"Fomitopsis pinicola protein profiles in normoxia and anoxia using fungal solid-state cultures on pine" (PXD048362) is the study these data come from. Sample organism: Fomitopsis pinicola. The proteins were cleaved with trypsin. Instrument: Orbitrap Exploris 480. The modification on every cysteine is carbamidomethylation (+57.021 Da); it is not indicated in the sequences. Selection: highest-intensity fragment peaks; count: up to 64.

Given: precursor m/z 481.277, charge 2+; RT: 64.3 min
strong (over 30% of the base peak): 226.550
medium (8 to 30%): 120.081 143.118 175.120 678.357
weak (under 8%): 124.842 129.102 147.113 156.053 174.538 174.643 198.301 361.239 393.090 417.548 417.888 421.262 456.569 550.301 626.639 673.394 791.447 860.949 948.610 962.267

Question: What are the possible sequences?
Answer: GLIQEFVR
Confidence: near certain
Other candidates: none in contention

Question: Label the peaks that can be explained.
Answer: 175.12 is y1, 421.26 is y3, 550.30 is y4, 678.36 is y5, 791.45 is y6, 143.12 is a2, 120.08 is immonium F

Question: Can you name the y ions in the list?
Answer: y1, y3, y4, y5 and y6.

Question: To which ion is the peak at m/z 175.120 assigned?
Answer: The annotation at m/z 175.120 is y1, which stands for the last residue (R), charge 1+.

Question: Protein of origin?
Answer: ATP-dependent RNA helicase DRS1 (FOMPIDRAFT_135196, S8FSW3, Fomitopsis schrenkii), residues 420 to 427.

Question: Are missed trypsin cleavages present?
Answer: The peptide contains none.